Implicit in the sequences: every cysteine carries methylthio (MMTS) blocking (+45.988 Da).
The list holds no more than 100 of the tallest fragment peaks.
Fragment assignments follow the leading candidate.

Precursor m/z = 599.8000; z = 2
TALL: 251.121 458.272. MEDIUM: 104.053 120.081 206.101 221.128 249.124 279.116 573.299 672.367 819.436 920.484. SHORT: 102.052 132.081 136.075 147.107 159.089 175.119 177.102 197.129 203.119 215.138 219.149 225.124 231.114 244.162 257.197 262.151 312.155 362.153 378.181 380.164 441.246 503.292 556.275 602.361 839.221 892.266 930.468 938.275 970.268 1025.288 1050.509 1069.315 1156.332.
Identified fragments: 175.119 [y(1)+ +R], 262.151 [y(2)+ +S], 458.272 [y(4)+ +PV], 573.299 [y(5)+ +D], 672.367 [y(6)+ +V], 819.436 [y(7)+ +F], 920.484 [y(8)+ +T], 279.116 [b(2)+ +MF], 380.164 [b(3)+ +T], 441.246 [y(4)-NH3+], 556.275 [y(5)-NH3+], 362.153 [b(3)-H2O+], 251.121 [a(2)+], 197.129 [int PV], 221.128 [int FT-CO], 231.114 [int FT-H2O], 249.124 [int FT], 312.155 [int VDP], 104.053 [imm. M], 120.081 [imm. F]
Suggested sequence: MFTFVDPVSR 99%
Modifications: none
Calculated monoisotopic mass: 1197.5852 Da
Precursor mass error: +0.2 ppm
Observed mass: 1197.585 Da
Order not shown by the fragments: M1-F2, P7-V8

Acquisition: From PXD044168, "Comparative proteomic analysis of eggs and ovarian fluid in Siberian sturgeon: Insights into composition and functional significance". Origin (species): Acipenser baerii. Egg proteins extracted in urea/CHAPS lysis buffer; FASP digestion with TCEP/MMTS and trypsin; Evosep One 88 min gradient on C18 AQ column; Orbitrap Exploris 480 data-dependent acquisition, top 40, HCD NCE 30%. Cleaved with trypsin. Mass spectrometer used: Orbitrap Exploris 480.